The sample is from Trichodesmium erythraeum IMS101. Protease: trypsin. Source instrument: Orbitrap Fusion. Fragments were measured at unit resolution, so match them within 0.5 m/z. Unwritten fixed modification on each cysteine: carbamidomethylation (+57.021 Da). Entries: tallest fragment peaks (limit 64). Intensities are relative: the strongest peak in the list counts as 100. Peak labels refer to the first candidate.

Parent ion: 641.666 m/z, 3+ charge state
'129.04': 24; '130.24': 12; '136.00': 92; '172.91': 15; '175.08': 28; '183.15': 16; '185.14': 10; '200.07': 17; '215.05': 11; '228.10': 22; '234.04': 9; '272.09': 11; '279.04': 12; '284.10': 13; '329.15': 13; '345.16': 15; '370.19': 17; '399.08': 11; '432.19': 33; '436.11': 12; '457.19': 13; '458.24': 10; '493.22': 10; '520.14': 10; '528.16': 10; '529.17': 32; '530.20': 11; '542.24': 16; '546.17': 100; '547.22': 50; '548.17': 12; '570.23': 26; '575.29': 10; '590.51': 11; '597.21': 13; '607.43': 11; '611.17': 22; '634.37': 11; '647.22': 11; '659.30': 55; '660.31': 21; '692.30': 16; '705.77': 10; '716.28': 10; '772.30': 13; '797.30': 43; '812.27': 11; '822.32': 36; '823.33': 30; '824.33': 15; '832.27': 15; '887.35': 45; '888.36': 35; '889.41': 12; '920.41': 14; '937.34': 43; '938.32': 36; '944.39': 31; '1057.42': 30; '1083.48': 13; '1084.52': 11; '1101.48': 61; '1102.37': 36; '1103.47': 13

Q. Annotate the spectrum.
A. 175.08 y1; 345.16 y3; 432.19 y4; 546.17 y5; 659.30 y6; 822.32 y7; 937.34 y8; 370.19 b3; 457.19 b4; 570.23 b5; 329.15 b6^2; 772.30 b7; 887.35 b8; 1101.48 b10; 215.05 y2-17; 528.16 y5-18; 529.17 y5-17; 920.41 y8-17; 1083.48 b10-18; 542.24 a5 or b10-18^2; 136.00 immonium Y; 530.20 y5-17 13C; 660.31 y6 13C; 1102.37 b10 13C

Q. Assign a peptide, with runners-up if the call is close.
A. KIQSISDDVDYLNSIGR (confidence 0.99)

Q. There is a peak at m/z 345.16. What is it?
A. The ion y3 accounts for m/z 345.16: the last 3 residues (IGR), charge 1+.

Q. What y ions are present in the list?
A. y1, y3, y4, y5, y6, y7 and y8.

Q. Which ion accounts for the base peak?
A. The peak at m/z 546.17 belongs to y5, i.e. the last 5 residues (NSIGR), charge 1+.

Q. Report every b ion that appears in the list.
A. b3, b4, b5, b6, b7, b8 and b10.